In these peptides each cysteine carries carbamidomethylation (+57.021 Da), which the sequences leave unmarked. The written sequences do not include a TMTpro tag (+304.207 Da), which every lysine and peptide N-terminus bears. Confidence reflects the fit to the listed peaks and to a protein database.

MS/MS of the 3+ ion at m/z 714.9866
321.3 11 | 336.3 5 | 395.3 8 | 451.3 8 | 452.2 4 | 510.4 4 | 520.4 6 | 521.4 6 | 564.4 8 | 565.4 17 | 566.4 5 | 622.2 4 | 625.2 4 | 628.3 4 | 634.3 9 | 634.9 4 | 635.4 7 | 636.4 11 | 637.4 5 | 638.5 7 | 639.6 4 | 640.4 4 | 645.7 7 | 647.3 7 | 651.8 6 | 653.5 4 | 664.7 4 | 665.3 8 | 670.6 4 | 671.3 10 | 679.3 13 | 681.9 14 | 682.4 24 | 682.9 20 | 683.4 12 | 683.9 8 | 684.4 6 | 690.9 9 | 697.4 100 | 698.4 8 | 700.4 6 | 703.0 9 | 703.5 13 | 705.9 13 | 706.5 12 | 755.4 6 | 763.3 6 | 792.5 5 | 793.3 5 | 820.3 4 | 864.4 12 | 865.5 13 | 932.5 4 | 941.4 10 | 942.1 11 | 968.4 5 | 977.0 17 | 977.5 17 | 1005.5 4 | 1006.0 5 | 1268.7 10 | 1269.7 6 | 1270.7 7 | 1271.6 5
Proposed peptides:
* TAEN[+0.9840]ATSGETLEENEAGD (possible)
Measured neutral mass: 2141.938 Da
What each peak is: y6 (634.3), y7 +E (763.3), y9 +TL (977.5), b5 (792.5), b11++ (690.9), b12++ +E (755.4), b15++ +ENE (941.4), b16++ +A (977.0), b17++ +G (1005.5), b4-H2O (703.5), b11-H2O++ (681.9), b15-H2O++ (932.5), a6 (865.5)

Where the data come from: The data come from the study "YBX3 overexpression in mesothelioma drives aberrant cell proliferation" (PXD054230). The sample comes from Homo sapiens. Experimental condition: material: cultured cells; extract: OOPS interface (RNA-bound proteins); mixed conditions: mesothelioma patient-derived cell lines 7T, 8T, 13T and healthy primary control cells. Digest: trypsin. The measurements used Orbitrap Fusion Lumos as the mass spectrometer and CID for fragmentation. MS2 resolution: low (0.5 m/z tolerance).